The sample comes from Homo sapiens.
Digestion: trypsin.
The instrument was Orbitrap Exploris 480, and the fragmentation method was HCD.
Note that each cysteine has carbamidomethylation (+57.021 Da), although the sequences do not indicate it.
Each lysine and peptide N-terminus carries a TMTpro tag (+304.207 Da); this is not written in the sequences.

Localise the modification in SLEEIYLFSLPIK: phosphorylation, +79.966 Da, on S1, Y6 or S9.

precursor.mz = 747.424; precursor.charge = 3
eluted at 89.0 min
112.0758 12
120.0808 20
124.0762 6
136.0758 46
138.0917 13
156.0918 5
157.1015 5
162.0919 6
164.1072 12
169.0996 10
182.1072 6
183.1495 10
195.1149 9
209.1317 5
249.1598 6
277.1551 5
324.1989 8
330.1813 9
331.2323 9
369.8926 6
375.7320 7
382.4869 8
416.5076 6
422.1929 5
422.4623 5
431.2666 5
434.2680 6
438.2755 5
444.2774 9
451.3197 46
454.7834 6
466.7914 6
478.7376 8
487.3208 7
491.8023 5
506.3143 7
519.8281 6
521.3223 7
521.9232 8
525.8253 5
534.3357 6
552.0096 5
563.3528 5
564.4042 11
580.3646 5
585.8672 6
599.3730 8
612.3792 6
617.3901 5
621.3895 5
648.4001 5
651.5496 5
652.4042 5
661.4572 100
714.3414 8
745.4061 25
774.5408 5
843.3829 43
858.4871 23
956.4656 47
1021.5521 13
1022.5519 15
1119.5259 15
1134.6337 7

S1 carries the modification: S(ph)LEEIYLFSLPIK. b3 at 714.3414, b4 at 843.3829 and b5 at 956.4656 will fit S1 but will not fit Y6. Modification at S1 explains b4 at 843.3829, b5 at 956.4656 and b6 at 1119.5259; modification at S9 does not.

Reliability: very high, 99%
Marked peaks:
120.08 immonium F
136.08 immonium Y
249.16 internal IY-CO
277.16 internal IY
331.23 y3++
451.32 y1
487.32 b2-H3PO4
564.40 y2
661.46 y3
714.34 b3
745.41 b4-H3PO4
774.54 y4
843.38 b4
858.49 b5-H3PO4
956.47 b5
1021.55 b6-H3PO4
1022.55 b6-H3PO4 13C
1119.53 b6
1134.63 b7-H3PO4